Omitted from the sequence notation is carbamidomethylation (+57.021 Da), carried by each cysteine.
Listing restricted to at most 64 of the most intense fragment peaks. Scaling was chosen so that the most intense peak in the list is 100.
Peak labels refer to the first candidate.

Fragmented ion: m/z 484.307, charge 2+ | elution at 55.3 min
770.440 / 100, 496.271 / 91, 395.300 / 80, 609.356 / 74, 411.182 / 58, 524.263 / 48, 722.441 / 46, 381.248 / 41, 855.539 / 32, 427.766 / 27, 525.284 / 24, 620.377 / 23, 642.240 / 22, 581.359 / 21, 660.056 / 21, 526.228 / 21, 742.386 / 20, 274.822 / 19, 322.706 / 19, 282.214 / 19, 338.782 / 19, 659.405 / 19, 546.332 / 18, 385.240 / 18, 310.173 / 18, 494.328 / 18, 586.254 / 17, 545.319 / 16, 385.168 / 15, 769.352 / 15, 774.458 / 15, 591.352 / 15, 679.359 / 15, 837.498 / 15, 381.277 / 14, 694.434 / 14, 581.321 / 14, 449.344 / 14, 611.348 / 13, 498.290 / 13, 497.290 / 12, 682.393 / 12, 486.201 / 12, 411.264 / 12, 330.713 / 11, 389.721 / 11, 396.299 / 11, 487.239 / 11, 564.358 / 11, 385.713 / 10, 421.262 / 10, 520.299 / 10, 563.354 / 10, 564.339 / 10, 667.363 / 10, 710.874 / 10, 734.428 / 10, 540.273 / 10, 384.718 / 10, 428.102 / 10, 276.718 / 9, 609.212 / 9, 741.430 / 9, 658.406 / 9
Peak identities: no ion series assigned
Best candidate: no reliable match

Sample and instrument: Sample details: organism: Macaca fascicularis; material: sperm. Proteolysis: trypsin. Tandem mass spectra were obtained on timsTOF Pro.